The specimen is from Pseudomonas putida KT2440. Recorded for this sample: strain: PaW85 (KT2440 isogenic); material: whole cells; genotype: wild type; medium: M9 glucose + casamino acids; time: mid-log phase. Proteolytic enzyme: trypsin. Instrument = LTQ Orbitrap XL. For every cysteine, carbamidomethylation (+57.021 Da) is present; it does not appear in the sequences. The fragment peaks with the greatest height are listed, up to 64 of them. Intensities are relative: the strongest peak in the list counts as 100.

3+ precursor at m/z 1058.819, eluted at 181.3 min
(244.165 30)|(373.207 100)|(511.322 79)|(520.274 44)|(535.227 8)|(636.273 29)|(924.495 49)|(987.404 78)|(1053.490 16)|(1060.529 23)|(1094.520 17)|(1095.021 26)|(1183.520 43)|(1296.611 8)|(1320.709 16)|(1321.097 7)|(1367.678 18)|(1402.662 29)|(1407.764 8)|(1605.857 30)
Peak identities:
  373.207 y3 +PEK
  520.274 y4 +F
  924.495 y8
  1402.662 y12
  1094.520 y19++
  535.227 b4
  636.273 b5 +T
  987.404 b8 +YGM
  1183.520 b10 +PV
  1296.611 b11 +L
  1095.021 y19++ 13C
Hits:
#1 SYFHTYGMPVLTTNCSNNYGPLHFPEK: 90%
Modified residues: only the fixed ones
Formula: C144H204N36O42S2
Share of listed intensity explained: 66%
Backbone bonds with an ion: 9 of 26
Protein: dTDP-glucose 4,6-dehydratase (rffG, Q88LZ1)
Residues: 171-197
Neutral mass: 3173.435 Da
Order not shown by the fragments: S1-H4, Y6-M8, P9-V10, T12-C15, S16-Y19, G20-H23, P25-K27